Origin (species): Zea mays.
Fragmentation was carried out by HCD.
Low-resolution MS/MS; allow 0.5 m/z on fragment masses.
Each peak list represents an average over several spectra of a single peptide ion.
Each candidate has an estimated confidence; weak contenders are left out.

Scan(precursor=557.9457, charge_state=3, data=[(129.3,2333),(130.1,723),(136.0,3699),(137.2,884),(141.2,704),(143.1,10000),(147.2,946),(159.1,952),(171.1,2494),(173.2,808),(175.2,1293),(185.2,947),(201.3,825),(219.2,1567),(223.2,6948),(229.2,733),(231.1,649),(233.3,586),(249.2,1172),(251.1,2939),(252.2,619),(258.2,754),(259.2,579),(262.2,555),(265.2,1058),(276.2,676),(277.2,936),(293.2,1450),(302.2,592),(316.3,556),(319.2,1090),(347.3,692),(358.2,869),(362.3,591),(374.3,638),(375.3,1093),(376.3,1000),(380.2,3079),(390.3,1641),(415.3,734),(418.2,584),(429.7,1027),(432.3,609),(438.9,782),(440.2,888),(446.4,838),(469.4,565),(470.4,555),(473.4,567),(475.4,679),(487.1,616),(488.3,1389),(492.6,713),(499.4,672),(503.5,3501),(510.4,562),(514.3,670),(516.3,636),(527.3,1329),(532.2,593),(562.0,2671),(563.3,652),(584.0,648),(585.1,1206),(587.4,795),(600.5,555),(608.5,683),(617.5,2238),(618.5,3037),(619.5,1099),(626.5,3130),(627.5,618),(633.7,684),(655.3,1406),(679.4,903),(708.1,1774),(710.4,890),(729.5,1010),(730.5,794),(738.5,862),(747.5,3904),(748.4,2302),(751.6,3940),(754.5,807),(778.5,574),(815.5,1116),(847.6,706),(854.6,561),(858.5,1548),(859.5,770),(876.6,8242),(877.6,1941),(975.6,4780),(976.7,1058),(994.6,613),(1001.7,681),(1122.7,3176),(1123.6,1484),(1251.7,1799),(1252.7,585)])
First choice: GLSYEFVEEDLSRK
ID confidence: near certain
Molecular formula: C74H114N18O26 | Calculated monoisotopic mass: 1670.8152 Da | Bond coverage: 11 of 13 | Stretches of unproven order: G1-L2, S12-R13
Peak assignments:
136.0	imm. Y
143.1	a2
147.2	y1
171.1	b2
258.2	b3
293.2	y7(3+)
390.3	y3
438.9	y7(2+)
488.3	y8(2+)
503.5	y4
532.2	b5-18
562.0	y9(2+)
600.5	y5-18
617.5	y10-18(2+)
618.5	y5
619.5	y5+i
626.5	y10(2+)
679.4	b6-18
708.1	y11(2+)
729.5	y6-18
747.5	y6
748.4	y6+i
751.6	y12(2+)
754.5	b13-18(2+)
778.5	b7-18
858.5	y7-18
876.6	y7
877.6	y7+i
975.6	y8
976.7	y8+i
1122.7	y9
1123.6	y9+i
1251.7	y10
1252.7	y10+i